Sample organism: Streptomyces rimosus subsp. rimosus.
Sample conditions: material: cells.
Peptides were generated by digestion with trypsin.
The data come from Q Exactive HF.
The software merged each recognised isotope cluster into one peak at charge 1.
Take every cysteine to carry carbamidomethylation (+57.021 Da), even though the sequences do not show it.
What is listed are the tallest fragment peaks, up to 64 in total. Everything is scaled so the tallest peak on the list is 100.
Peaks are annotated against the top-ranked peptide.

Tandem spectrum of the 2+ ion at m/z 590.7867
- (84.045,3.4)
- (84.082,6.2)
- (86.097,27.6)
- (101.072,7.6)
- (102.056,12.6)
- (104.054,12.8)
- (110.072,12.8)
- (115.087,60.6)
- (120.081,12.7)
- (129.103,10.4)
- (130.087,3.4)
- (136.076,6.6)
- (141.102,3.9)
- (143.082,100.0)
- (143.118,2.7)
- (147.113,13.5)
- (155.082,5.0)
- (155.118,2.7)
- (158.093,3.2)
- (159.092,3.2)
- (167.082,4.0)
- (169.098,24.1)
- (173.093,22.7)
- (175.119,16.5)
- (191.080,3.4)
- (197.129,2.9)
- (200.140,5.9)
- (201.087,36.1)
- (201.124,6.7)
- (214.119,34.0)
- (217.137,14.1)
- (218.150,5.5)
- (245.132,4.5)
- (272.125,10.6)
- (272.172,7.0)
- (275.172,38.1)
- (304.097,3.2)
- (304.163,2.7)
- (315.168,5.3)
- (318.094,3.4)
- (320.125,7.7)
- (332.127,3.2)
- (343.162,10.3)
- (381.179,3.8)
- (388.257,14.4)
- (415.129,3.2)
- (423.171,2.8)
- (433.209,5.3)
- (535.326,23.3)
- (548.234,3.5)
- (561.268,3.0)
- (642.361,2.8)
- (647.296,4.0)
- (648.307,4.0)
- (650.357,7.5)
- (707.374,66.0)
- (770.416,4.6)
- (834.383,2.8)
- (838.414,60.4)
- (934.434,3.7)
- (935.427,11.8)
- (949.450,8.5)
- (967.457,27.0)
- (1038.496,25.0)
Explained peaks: 143.082 = b2, 707.374 = y7, 115.087 = a2, 838.414 = y8, 275.172 = y3, 201.087 = int. AE, 214.119 = b3, 86.097 = Imm-L/I, 967.457 = y9, 1038.496 = y10, 535.326 = y5, 173.093 = int. AE-CO, 388.257 = y4, 147.113 = y1, 104.054 = Imm-M, 120.081 = Imm-F, 102.056 = Imm-E, 272.125 = int. AAE, 129.103 = y1-H2O, 343.162 = b4, 949.450 = y9-H2O, 320.125 = int. GDF, 650.357 = y6, 201.124 = y2-NH3, 84.082 = Imm-K-NH3, 200.140 = y2-H2O, 218.150 = y2, 315.168 = a4, 433.209 = int. GDFL, 84.045 = Imm-E-H2O, 130.087 = y1-NH3, 332.127 = int. AEM, 304.097 = int. MGD
Proposed sequence: AAAEMGDFLGAK, probability 0.99
Mods: none
Formula: C51H81N13O17S
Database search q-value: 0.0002
Source protein: Pyruvate kinase (pyk2, A0ABY3Z8J8)
Residues the ladder does not order: none